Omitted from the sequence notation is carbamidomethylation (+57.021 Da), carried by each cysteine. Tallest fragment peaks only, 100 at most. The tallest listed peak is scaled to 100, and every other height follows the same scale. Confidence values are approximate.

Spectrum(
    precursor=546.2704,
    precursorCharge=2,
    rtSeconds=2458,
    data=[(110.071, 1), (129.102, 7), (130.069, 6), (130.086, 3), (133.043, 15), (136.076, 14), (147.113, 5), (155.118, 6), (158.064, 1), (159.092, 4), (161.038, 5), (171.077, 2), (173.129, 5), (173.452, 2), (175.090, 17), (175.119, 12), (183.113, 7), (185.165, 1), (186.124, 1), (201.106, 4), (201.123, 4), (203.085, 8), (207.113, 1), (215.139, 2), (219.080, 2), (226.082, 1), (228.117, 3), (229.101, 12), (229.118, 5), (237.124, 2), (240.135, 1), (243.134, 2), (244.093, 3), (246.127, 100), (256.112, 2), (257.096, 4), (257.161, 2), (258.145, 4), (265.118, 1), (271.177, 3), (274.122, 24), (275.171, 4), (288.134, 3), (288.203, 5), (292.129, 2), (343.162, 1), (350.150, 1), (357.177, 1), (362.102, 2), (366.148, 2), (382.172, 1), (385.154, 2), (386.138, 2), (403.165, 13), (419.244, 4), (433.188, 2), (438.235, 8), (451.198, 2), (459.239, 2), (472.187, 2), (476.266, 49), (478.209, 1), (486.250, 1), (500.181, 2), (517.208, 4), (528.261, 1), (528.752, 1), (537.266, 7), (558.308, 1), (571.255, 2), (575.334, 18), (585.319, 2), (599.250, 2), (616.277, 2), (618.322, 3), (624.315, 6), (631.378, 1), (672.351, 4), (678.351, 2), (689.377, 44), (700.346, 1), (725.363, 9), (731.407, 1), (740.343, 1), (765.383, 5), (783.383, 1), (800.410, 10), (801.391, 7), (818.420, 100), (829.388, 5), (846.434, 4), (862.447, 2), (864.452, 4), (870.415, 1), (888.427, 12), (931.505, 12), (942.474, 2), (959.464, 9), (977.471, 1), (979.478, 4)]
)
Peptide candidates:
* CLENVGMLR (high)
Elemental formula: C44H78N14O14S2
Calculated mass: 1090.5263 Da
Mass error: -0.1 ppm
Share of listed intensity explained: 64%
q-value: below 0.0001
Measured neutral mass: 1090.526 Da
Peak assignments:
a2: 246.127
y7: 818.420
y4: 476.266
y6: 689.377
b2: 274.122
y5: 575.334
a1: 133.043
b3: 403.165
y1: 175.119
y8: 931.505
y7-18: 800.410
prec-18^2: 537.266
y7-17: 801.391
y2: 288.203
b4: 517.208
y3: 419.244
y6-17: 672.351
y2-17: 271.177
int(EN): 244.093
b5: 616.277
b5-17: 599.250
b3-18: 385.154
y4-17: 459.239
b4-17: 500.181
int(LE-28): 215.139
int(LE): 243.134
b2-18: 256.112
int(EN-18): 226.082
y5-17: 558.308
int(ENV): 343.162
int(LEN): 357.177

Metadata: The study's record names Sulfurospirillum multivorans and Sulfurospirillum cavolei NBRC 109482. Cleavage enzyme: trypsin. The instrument in this experiment was Orbitrap Fusion; ions were fragmented by HCD.